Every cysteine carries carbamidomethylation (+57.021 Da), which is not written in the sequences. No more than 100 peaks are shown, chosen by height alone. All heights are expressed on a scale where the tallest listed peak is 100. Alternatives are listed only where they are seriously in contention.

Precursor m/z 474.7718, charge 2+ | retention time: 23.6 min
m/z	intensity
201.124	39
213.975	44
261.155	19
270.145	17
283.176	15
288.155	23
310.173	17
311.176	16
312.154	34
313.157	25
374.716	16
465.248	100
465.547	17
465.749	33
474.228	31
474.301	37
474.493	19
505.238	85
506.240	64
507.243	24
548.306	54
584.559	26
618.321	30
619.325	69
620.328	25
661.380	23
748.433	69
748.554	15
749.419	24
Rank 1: SLSISK[Lactyl]NK [probable]
Molecular formula: C40H73N11O15 | Explained intensity: 26% | From protein: Fanconi-associated nuclease 1 (FAN1, Q9Y2M0) | Measured neutral mass: 947.529 Da
Fragment assignments: 261.155 y2 +NK | 548.306 y4 +SK[Lactyl] | 661.380 y5 +I | 748.433 y6 +S | 374.716 y6++ | 201.124 b2 +SL | 288.155 b3 +S | 270.145 b3-H2O

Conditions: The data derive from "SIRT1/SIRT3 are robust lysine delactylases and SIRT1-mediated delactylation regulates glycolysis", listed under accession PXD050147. Source organism: Homo sapiens. Sample conditions: strain: HepG2; material: cells; health: hepatoblastoma; genotype: SIRT1 knockout; extract: lysine lactylation peptide enrichment (pan anti-Kla). Proteins were subjected to digestion with trypsin. Precursors were fragmented using HCD; instrument: Q Exactive HF.